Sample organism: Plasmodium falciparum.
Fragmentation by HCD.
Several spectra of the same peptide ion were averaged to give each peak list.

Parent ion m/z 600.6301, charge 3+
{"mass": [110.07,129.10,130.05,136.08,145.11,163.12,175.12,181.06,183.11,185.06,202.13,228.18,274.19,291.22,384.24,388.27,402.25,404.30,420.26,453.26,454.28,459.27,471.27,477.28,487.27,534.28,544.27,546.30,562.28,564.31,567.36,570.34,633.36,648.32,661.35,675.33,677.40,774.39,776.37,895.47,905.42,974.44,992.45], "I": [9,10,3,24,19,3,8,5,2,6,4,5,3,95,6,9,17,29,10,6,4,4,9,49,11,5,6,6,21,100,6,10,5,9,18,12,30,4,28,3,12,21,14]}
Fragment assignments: 564.31 -> y4, 291.22 -> y1, 477.28 -> y3, 677.40 -> y5, 776.37 -> b6, 974.44 -> b8-H2O, 562.28 -> b4, 145.11 -> intact tag, 661.35 -> b5, 402.25 -> b3, 992.45 -> b8, 905.42 -> b7, 420.26 -> y2, 546.30 -> y4-H2O, 544.27 -> b4-H2O, 384.24 -> b3-H2O, 534.28 -> a4, 633.36 -> a5, 202.13 -> b1, 459.27 -> y3-H2O, 895.47 -> y7, 274.19 -> y1-NH3
Possible identities:
#1 [+144.1021]-GISC[+57.0215]VDESMISGEK[+144.1021] 0.99
Modified residues: an iTRAQ 4-plex tag on the N-terminus, carbamidomethylation on C4 and an iTRAQ 4-plex tag on K14; Elemental formula: C68[13C]6H126N18[15N]2O27S2; Intensity explained: 72%; Backbone bonds with an ion: 12 of 13; Stretches of unproven order: I2-S3